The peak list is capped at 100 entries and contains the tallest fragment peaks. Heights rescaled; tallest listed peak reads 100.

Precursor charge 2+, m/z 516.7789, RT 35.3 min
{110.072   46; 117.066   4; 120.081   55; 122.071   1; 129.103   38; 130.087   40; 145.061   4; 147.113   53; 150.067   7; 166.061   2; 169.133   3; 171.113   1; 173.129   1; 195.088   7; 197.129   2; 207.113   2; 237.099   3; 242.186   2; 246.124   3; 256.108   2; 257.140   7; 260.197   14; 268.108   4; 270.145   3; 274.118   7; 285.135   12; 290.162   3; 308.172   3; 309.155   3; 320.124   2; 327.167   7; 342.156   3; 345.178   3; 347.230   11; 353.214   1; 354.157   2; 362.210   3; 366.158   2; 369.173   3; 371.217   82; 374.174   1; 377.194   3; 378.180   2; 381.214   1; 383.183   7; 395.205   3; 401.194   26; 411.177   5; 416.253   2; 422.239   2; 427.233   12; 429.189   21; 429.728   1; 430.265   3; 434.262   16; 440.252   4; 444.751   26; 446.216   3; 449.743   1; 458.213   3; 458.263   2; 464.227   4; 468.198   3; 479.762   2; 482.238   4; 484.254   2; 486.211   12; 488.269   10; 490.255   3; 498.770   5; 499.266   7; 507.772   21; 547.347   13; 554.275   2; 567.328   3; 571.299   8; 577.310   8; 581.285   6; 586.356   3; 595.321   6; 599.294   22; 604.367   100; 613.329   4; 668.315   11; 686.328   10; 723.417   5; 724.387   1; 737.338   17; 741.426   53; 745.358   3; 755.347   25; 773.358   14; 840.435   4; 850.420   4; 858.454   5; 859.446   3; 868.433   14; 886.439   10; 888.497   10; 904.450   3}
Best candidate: GSFHGLSSLK [99%]
Modifications: none
Mass error: +3.1 ppm
Backbone bonds with an ion: 9 of 9
From protein: Leucine-rich repeat-containing protein 4 (LRRC4, Q9HBW1)
Protein positions: 236-245
Observed mass: 1031.543 Da
Peak labels: y6 = 604.367, y7++ = 371.217, immonium F = 120.081, y1 = 147.113, y7 = 741.426, immonium H = 110.072, y1-NH3 = 130.087, y1-H2O = 129.103, a4 = 401.194, y8++ = 444.751, b8-H2O = 755.347, b6 = 599.294, precursor-H2O++ = 507.772, b4 = 429.189, y4 = 434.262, b9-H2O = 868.433, y2 = 260.197, b8 = 773.358, y5 = 547.347, b5 = 486.211, int FH = 285.135, y3 = 347.230, b7-H2O = 668.315, y9++ = 488.269, b9 = 886.439, b7 = 686.328, y8 = 888.497, a6 = 571.299, int HG = 195.088, int FH-CO = 257.140, b3-H2O = 274.118, b6-H2O = 581.285, a9 = 858.454, b4-H2O = 411.177, y7-H2O = 723.417, b2 = 145.061, a2 = 117.066, int HGL = 308.172, y6-H2O = 586.356, int GLSS = 345.178, a5 = 458.213, int HGLS = 395.205, y7-H2O++ = 362.210, b5-H2O = 468.198, int FHG = 342.156, b8-H2O++ = 378.180, y2-H2O = 242.186, y4-H2O = 416.253, int GL = 171.113

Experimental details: The sample derives from Homo sapiens. Note that fragmentation was by HCD.